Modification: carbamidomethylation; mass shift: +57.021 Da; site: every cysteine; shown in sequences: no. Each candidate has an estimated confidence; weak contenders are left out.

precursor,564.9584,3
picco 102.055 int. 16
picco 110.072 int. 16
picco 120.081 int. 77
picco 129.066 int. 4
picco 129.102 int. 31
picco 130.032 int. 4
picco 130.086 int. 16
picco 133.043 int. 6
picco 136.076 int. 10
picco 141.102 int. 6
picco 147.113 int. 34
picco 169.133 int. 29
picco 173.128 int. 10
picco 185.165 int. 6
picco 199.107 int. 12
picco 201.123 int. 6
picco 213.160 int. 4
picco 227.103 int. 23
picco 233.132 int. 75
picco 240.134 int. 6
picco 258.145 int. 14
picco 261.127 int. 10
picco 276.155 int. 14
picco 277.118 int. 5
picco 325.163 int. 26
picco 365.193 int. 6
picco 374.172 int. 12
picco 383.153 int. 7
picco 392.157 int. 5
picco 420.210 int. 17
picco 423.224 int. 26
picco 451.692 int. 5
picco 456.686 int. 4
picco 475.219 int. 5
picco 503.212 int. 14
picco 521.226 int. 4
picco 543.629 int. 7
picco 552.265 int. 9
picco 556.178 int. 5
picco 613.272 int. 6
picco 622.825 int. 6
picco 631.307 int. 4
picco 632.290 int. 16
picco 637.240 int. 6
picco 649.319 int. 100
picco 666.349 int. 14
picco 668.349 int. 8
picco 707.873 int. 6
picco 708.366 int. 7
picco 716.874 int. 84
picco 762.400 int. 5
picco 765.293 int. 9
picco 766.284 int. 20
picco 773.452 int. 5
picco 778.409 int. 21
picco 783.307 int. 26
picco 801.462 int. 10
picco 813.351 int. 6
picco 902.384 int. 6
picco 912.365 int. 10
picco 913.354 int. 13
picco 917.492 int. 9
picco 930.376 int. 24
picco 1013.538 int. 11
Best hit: M[Oxidation]LPTFVRSIPDGSEK, probability 90%
PTMs: oxidation on M1; Cleavages seen: 6 of 14; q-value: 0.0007; Protein match: Hexokinase-1 (HK1, P19367); Organism: Homo sapiens; Measured neutral mass: 1691.853 Da
Ions assigned: 102.055 (Imm-E), 120.081 (Imm-F), 129.102 (y1-H2O), 130.086 (y1-NH3), 147.113 (y1), 233.132 (a2), 258.145 (y2-H2O), 261.127 (b2), 276.155 (y2), 420.210 (y4), 543.629 (precursor-CH4SO^3), 632.290 (y6), 668.349 (y12^2), 707.873 (y13-H2O^2), 708.366 (y13-NH3^2), 716.874 (y13^2)
Apparently also in the isolation window: QVHCEEFIPEFEK (3+), giving 365.193 (b3), 423.224 (y3), 552.265 (y4), 649.319 (y5), 762.400 (y6), 783.307 (b6), 930.376 (b7)

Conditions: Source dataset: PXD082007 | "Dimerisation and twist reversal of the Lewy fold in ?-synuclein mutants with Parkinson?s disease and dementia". organism=Homo sapiens. The sample: material: brain; extract: sarkosyl-insoluble fraction; clinical group: Parkinson's disease; method: label-free LC-MS/MS, Q Exactive Plus. Digestion was done with trypsin. Tandem mass spectra were obtained by HCD.